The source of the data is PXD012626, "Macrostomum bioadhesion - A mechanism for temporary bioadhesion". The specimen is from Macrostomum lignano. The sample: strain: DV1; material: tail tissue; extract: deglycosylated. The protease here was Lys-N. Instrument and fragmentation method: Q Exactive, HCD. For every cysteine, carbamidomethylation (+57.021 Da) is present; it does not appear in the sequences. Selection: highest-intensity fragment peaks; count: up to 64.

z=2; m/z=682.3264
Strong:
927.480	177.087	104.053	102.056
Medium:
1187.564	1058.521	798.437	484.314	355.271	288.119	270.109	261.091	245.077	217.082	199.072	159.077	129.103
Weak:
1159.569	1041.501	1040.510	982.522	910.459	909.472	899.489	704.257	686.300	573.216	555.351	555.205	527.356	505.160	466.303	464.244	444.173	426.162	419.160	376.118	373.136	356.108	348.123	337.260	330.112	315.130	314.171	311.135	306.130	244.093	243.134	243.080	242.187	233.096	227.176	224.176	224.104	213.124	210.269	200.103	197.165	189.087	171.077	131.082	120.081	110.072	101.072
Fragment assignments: y2 +SA (177.087), y3 +E (306.130), b2 +KL (242.187), b3 +L (355.271), b4 +E (484.314), b5 +A (555.351), b7 +QD (798.437), b8 +E (927.480), b8²⁺ (464.244), b9 +M (1058.521), b10 +E (1187.564), y2-H2O (159.077), y3-H2O (288.119), y4-H2O (419.160), b2-H2O (224.176), b3-H2O (337.260), b4-H2O (466.303), b8-H2O (909.472), b8-NH3 (910.459), b9-H2O (1040.510), b9-NH3 (1041.501), a5 (527.356), a8 (899.489), a10 (1159.569), int. ES-CO (189.087), int. ES-H2O (199.072), int. AQ (200.103), int. ES (217.082), int. LL (227.176), int. EM-CO (233.096), int. EM-H2O (243.080), int. LE (243.134), int. QD (244.093), int. DE (245.077), int. EM (261.091), int. LEA (314.171), int. AQD (315.130), int. MES-H2O (330.112), int. MES (348.123), int. QDE (373.136), int. DEM (376.118), int. EAQD (444.173), int. DEME (505.160), imm. Q (101.072), imm. E (102.056), imm. M (104.053)
ID: KLLEAQDEMESA
Match probability: 99%
Matched intensity: 83% | Precursor neutral mass: 1362.638 Da